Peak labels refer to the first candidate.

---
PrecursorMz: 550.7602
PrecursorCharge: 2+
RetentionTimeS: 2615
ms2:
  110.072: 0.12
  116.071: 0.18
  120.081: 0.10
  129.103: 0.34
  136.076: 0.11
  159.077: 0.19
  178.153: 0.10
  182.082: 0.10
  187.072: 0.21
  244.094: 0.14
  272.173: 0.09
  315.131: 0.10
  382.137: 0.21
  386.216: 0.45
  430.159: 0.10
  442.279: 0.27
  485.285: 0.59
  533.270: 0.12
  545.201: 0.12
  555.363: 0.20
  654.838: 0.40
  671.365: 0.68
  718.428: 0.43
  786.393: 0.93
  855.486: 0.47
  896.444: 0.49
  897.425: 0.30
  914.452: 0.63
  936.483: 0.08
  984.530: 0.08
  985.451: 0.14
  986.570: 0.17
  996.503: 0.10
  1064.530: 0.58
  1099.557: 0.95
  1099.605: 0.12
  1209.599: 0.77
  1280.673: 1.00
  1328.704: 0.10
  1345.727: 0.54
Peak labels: 116.071 y1; 159.077 a2; 187.072 b2; 272.173 y2; 315.131 b3; 386.216 y3; 430.159 b4; 485.285 y4; 671.365 y5; 786.393 y6; 896.444 y7-H2O; 897.425 y7-NH3; 914.452 y7; 985.451 b8
Candidate sequences:
  GEQDWVNRP 0.99
Modified residues: none; Chemical formula: C47H69N15O16; Monoisotopic mass: 1099.5047 Da; Mass error: +1.1 ppm; Intensity explained: 40%; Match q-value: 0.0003; From protein: Interferon regulatory factor 2-binding protein 2 (IRF2BP2, Q7Z5L9); Species: Homo sapiens; Order not fixed by the main ion series: G1-E2
Another precursor seems to contribute: DEHYIPRAV [z=2] - 382.137 b3; 442.279 y4; 545.201 b4; 555.363 y5; 718.428 y6; 855.486 y7; 984.530 y8

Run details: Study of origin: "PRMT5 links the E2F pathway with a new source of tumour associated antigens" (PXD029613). Sample organism: Homo sapiens. Recorded for this sample: strain: HCT116; material: colon cancer cells. Proteolytic digestion was not part of the sample preparation. Which instrument? Orbitrap Fusion Lumos.